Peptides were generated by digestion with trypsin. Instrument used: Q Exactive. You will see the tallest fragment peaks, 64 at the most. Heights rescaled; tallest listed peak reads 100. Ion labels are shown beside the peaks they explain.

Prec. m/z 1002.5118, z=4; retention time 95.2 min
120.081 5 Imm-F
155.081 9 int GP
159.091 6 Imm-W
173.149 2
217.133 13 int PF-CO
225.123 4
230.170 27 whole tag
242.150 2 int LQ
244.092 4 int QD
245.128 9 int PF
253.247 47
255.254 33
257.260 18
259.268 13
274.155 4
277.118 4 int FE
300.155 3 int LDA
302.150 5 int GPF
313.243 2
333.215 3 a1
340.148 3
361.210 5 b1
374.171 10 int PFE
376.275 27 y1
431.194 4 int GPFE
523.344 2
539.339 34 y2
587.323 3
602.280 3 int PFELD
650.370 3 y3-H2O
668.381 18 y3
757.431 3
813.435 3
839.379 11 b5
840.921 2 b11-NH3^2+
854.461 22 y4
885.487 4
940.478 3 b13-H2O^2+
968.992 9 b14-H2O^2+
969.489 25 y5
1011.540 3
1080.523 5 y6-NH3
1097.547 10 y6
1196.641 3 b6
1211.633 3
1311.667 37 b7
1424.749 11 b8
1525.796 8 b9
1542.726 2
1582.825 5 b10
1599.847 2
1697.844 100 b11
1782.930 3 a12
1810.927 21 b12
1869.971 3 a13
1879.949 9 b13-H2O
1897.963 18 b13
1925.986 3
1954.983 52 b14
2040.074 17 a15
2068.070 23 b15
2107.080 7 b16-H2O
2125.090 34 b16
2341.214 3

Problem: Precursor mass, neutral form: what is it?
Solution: 4006.018 Da, the result of (m/z minus 1.00728) times 4.

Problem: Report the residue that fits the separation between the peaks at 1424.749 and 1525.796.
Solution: For a gap of 101.047, the match is threonine (T), with residue mass 101.048.

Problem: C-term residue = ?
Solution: Residue: lysine (K).

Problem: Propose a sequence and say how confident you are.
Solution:
  (tmt)-MSFEDK(tmt)DLTGDISGLGPFELDALQDWEYK(tmt), firm

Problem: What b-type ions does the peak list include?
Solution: b1, b5, b6, b7, b8, b9, b10, b11, b12, b13, b14, b15 and b16.

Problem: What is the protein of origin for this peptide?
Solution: Membrane steroid-binding protein 1 (KIW84_065398, A0A9D4WCW2, Pisum sativum), residues 130 to 158.

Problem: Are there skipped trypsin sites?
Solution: 1 found, after K6.